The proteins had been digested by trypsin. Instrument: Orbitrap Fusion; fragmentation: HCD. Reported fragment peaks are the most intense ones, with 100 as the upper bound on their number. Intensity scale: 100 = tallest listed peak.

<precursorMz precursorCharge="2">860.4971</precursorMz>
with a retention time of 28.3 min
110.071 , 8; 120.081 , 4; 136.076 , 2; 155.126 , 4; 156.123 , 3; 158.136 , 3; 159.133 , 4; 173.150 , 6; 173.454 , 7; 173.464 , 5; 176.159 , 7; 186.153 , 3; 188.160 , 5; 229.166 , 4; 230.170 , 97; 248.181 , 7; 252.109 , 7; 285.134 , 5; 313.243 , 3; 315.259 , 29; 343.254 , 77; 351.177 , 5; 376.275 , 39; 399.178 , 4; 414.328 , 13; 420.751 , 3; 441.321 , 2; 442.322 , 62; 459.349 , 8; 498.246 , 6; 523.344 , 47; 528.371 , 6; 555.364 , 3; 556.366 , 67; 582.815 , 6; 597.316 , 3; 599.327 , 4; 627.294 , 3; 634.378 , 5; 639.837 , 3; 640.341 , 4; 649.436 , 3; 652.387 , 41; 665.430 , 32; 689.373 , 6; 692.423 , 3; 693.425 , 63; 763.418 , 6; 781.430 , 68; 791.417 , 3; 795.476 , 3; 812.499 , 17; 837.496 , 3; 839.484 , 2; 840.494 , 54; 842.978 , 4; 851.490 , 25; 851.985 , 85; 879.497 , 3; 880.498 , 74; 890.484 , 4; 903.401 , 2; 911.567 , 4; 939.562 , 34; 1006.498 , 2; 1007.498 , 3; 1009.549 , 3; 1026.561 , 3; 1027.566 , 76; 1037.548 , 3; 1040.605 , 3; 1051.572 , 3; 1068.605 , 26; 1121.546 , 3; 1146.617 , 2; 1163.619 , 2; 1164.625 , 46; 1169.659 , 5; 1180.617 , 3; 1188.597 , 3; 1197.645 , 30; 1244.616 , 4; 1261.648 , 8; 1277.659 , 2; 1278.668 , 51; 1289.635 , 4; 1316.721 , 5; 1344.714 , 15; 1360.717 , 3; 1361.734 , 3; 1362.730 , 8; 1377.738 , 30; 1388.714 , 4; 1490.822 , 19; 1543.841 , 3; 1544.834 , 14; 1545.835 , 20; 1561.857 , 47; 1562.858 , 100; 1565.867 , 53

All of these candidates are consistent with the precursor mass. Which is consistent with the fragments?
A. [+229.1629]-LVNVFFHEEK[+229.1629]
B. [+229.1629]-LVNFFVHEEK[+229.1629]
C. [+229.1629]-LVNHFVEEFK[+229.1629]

Answer: C ([+229.1629]-LVNHFVEEFK[+229.1629]). The number of matched b and y ions is 11 for A, 11 for B and 23 for C.

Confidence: 99%
Ion assignments: 110.071 (H immonium), 120.081 (F immonium), 230.170 (whole tag), 252.109 (internal NH), 285.134 (internal HF), 315.259 (a1), 343.254 (b1), 351.177 (internal VNH), 376.275 (y1), 399.178 (internal NHF), 414.328 (a2), 420.751 (b5(2+)), 442.322 (b2), 498.246 (internal VNHF), 523.344 (y2), 528.371 (a3), 556.366 (b3), 582.815 (y7(2+)), 599.327 (b8(2+)), 634.378 (y3-18), 639.837 (y8(2+)), 640.341 (y8(2+) M+1), 652.387 (y3), 665.430 (a4), 689.373 (y9(2+)), 693.425 (b4), 763.418 (y4-18), 781.430 (y4), 812.499 (a5), 840.494 (b5), 851.490 (parent-18(2+)), 851.985 (parent-17(2+)), 880.498 (y5), 911.567 (a6), 939.562 (b6), 1009.549 (y6-18), 1027.566 (y6), 1040.605 (a7), 1051.572 (b7-17), 1068.605 (b7), 1146.617 (y7-18), 1164.625 (y7), 1169.659 (a8), 1180.617 (b8-17), 1197.645 (b8), 1261.648 (y8-17), 1278.668 (y8), 1316.721 (a9), 1344.714 (b9), 1360.717 (y9-17), 1377.738 (y9)